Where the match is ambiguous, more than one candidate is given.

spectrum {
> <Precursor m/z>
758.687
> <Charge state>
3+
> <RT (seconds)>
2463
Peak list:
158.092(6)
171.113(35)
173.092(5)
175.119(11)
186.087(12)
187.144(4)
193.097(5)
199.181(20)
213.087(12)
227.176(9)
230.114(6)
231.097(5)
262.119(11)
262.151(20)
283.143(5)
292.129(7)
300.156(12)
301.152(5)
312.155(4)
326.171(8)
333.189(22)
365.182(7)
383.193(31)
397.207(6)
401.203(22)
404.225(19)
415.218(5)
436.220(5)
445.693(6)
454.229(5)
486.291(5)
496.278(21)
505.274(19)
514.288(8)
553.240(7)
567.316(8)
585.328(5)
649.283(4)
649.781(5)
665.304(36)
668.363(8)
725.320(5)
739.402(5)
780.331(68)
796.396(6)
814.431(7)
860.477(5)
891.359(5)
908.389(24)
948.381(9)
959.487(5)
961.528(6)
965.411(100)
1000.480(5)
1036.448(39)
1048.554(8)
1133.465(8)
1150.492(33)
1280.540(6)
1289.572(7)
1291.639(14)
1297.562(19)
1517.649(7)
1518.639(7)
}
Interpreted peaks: [(175.12, "y_1"), (262.15, "y_2"), (333.19, "y_3"), (404.23, "y_4"), (505.27, "y_5"), (665.30, "y_6"), (780.33, "y_7"), (908.39, "y_8"), (965.41, "y_9"), (1036.45, "y_10"), (1150.49, "y_11"), (1297.56, "y_12"), (649.28, "y_12 2+"), (1517.65, "y_14"), (171.11, "b_2"), (300.16, "b_3"), (401.20, "b_4"), (514.29, "b_5"), (585.33, "b_6"), (814.43, "b_9"), (158.09, "y_1-NH3"), (891.36, "y_8-NH3"), (445.69, "y_8-H2O 2+"), (948.38, "y_9-NH3"), (1133.47, "y_11-NH3"), (1280.54, "y_12-NH3"), (383.19, "b_4-H2O"), (496.28, "b_5-H2O"), (567.32, "b_6-H2O"), (668.36, "b_7-H2O"), (739.40, "b_8-H2O"), (959.49, "b_10-H2O"), (1291.64, "b_13-H2O"), (486.29, "a_5"), (173.09, "int. AT"), (186.09, "int. NA"), (213.09, "int. ET-H2O"), (230.11, "int. TAG"), (231.10, "int. ET"), (262.12, "int. FN"), (292.13, "int. AGY"), (301.15, "int. ATAG"), (415.22, "int. ETIA"), (649.78, "y_12 2+ 13C"), (1518.64, "y_14 13C")]
Interpretation: AVETIATAGYFNAGQDC(+57.02)TAASR
Confidence in the match: 99%
Elemental formula: C95H148N28O35S; Calculated mass: 2273.0383 Da; Cleavages seen: 19 of 21; From protein: Salicylaldehyde dehydrogenase (GPY51_03970, A0A6L9JIT4); Protein positions: 267-288; Taxon: Photorhabdus laumondii; Observed mass: 2273.039 Da

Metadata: Organism: Photorhabdus laumondii. Enzyme: trypsin. The mass spectrometer used for acquisition was Q Exactive.